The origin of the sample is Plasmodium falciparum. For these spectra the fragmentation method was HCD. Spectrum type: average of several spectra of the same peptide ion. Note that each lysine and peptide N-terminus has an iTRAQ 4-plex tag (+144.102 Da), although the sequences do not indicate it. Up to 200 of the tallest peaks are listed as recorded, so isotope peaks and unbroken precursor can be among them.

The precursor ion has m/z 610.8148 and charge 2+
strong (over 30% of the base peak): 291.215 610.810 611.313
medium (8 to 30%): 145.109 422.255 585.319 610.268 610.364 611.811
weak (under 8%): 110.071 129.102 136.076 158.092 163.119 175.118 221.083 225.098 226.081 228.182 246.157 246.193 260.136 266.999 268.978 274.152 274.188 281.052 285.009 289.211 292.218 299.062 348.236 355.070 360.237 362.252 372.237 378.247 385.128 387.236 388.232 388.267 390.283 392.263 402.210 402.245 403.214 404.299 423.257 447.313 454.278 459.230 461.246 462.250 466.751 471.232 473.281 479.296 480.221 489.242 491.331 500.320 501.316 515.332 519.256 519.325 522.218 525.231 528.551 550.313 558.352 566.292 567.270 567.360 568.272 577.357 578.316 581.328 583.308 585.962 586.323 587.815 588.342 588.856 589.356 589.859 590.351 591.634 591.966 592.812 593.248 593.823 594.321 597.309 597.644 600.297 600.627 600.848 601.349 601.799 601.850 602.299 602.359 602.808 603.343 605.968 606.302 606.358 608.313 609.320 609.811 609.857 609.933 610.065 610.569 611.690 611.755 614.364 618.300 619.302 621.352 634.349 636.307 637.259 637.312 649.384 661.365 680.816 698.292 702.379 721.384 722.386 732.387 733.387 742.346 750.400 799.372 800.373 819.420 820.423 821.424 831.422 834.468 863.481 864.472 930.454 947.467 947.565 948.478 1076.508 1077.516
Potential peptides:
  EQSFYMK 0.99
PTMs: only the fixed ones
Chemical formula: C50[13C]6H85N11[15N]2O15S
Monoisotopic mass: 1219.6151 Da
Explained intensity: 56%
Backbone bonds with an ion: 6 of 6
Stretches of unproven order: none
Matched peaks: 610.810: p^2 | 611.313: p^2 iso1 | 291.215: y1 | 611.811: p^2 iso2 | 422.255: y2 | 585.319: y3 | 145.109: cleaved tag | 819.420: y5 | 618.300: b4-H2O | 602.299: p-NH3^2 | 471.232: b3-H2O | 732.387: y4 | 274.152: b1 | 586.323: y3 iso1 | 799.372: b5 | 136.076: Y immonium | 246.157: a1 | 608.313: a4 | 402.210: b2 | 636.307: b4 | 820.423: y5 iso1 | 292.218: y1 iso1 | 930.454: y6-NH3 | 489.242: b3 | 423.257: y2 iso1 | 274.188: y1-NH3 | 602.808: p-NH3^2 iso1 | 733.387: y4 iso1 | 821.424: y5 iso2 | 800.373: b5 iso1 | 619.302: b4-H2O iso1 | 461.246: a3 | 403.214: b2 iso1 | 637.312: b4 iso1 | 609.320: a4 iso1